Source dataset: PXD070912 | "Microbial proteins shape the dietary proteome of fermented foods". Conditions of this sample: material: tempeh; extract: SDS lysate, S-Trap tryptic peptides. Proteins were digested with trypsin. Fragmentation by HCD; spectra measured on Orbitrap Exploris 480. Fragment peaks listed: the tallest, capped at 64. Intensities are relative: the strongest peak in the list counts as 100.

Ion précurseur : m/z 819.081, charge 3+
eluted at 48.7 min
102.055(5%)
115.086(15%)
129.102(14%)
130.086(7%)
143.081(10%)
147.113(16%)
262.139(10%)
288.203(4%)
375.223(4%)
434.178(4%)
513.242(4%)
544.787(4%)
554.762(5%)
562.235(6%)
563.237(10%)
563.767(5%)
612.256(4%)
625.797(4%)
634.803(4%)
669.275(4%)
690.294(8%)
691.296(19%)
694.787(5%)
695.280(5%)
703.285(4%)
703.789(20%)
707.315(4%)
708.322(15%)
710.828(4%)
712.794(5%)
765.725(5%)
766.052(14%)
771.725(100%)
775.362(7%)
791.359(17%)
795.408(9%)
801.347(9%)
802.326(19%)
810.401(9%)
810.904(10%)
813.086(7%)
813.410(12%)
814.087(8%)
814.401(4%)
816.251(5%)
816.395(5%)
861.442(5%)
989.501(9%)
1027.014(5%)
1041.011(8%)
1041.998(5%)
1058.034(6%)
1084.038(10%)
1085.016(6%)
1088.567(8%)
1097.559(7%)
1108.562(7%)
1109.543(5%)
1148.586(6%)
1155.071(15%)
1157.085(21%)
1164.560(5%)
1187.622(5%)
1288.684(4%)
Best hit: AAPTGNERC[+57.0215]PLTVVQSRNELDK (99%)
Formula: C101H171N33O36S
Calculated mass: 2454.2285 Da
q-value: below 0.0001
Observed mass: 2454.221 Da
Identified fragments: 147.113: y1 | 262.139: y2 | 375.223: y3 | 861.442: y7 | 989.501: y8 | 1088.567: y9 | 544.787: y9^2+ | 1288.684: y11 | 1058.034: y18^2+ | 1108.562: y19^2+ | 1157.085: y20^2+ | 771.725: y20^3+ | 795.408: y21^3+ | 143.081: b2 | 634.803: b12^2+ | 1041.011: b19^2+ | 1097.559: b20^2+ | 1155.071: b21^2+ | 129.102: y1-H2O | 130.086: y1-NH3 | 625.797: b12-H2O^2+ | 115.086: a2 | 813.086: precursor-H2O^3+ | 813.410: precursor-NH3^3+ | 102.055: immonium E